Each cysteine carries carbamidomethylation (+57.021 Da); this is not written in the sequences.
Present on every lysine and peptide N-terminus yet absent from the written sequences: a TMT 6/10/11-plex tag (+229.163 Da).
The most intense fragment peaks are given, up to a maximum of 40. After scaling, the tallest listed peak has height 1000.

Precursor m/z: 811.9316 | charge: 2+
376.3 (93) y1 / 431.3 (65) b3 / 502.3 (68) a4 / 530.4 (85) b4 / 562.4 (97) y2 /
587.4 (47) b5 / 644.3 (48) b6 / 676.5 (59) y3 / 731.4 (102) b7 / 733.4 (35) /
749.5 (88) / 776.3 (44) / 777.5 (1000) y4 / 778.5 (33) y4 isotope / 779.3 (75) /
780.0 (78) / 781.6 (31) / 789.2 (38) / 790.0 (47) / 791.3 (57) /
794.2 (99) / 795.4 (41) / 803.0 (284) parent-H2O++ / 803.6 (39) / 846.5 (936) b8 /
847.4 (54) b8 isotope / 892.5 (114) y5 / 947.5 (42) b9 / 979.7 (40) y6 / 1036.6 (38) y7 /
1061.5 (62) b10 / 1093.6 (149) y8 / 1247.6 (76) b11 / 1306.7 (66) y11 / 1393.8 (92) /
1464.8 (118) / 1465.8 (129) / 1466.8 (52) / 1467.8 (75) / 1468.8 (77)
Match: SGGVGGSN(+0.98)TNWK
Probability: 0.99
Mods: deamidation on N8
Matched intensity: 75%
Bonds covered: 10 of 11
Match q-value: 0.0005
Source protein: Replication protein A 70 kDa DNA-binding subunit (RPA1, P27694)
Location: 432-443
Taxon: Homo sapiens
Order not shown by the fragments: none

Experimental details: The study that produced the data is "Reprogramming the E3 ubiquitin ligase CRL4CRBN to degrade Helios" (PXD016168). Derived from Homo sapiens. Conditions of this sample: run type: fraction series; strain: Jurkat; material: cells; health: T-cell acute lymphoblastic leukemia cell line; time: 4 hours; tmt channels: vehicle (DMSO) x3, ALV1 1 µM, ALV2 1 µM; fraction: 8. The proteins had been digested by trypsin. Run on Orbitrap Fusion Lumos, fragmented with CID. Low-resolution MS/MS; allow 0.5 m/z on fragment masses.